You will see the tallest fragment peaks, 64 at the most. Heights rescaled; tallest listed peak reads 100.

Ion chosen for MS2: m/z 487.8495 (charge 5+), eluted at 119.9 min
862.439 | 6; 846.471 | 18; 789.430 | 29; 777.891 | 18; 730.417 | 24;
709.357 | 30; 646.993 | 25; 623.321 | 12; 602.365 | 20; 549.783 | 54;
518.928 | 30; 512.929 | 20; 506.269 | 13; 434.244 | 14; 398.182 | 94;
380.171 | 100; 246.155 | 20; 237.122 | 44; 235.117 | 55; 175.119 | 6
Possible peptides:
1. HPYVGDLVHTAFSGSHQDAIRK - very strong, 99%
Modified residues: none | Elemental formula: C108H163N33O32 | Theoretical neutral mass: 2434.2142 Da | Error: -1.3 ppm | Intensity explained: 77% | Backbone bonds with an ion: 11 of 21 | Protein match: 2-isopropylmalate synthase (leuA, Q88P28) | Taxon: Pseudomonas putida
Ions assigned: 235.117 = b2; 380.171 = b3-H2O; 398.182 = b3; 434.244 = y7++; 506.269 = y9++; 518.928 = y14+++; 549.783 = y10++; 602.365 = y5; 623.321 = y11++; 646.993 = y18+++; 709.357 = y13++; 730.417 = y6; 777.891 = y14++

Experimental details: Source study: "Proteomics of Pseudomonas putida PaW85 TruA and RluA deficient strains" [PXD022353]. The material is from Pseudomonas putida KT2440. Sample conditions: strain: PaW85 (KT2440 isogenic); material: whole cells; genotype: truA deletion; medium: M9 glucose + casamino acids; time: mid-log phase. Digestion protease: trypsin. Instrument: LTQ Orbitrap XL.